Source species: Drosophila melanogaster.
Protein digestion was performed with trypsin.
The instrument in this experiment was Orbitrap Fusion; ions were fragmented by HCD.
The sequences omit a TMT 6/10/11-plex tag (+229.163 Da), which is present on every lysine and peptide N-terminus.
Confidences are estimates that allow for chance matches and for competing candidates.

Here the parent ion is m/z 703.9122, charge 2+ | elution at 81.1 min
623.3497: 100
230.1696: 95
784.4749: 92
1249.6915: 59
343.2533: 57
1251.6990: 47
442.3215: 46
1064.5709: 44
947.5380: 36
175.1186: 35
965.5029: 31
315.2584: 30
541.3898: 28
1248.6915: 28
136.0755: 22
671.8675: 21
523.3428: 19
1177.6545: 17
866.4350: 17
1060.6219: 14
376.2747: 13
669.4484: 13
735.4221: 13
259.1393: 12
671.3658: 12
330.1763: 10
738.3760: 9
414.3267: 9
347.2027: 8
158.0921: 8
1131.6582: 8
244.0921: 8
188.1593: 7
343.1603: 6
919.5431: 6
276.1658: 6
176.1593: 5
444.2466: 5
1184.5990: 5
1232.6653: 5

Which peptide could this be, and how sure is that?
1) LVVQDYLATR 0.99

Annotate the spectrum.
175.1186 = y1 | 276.1658 = y2 | 347.2027 = y3 | 623.3497 = y5 | 738.3760 = y6 | 866.4350 = y7 | 965.5029 = y8 | 1064.5709 = y9 | 343.2533 = b1 | 442.3215 = b2 | 541.3898 = b3 | 669.4484 = b4 | 784.4749 = b5 | 947.5380 = b6 | 1060.6219 = b7 | 1131.6582 = b8 | 158.0921 = y1-NH3 | 259.1393 = y2-NH3 | 330.1763 = y3-NH3 | 315.2584 = a1 | 414.3267 = a2 | 919.5431 = a6 | 244.0921 = int. QD | 343.1603 = int. VQD | 136.0755 = imm Y | 230.1696 = tag ion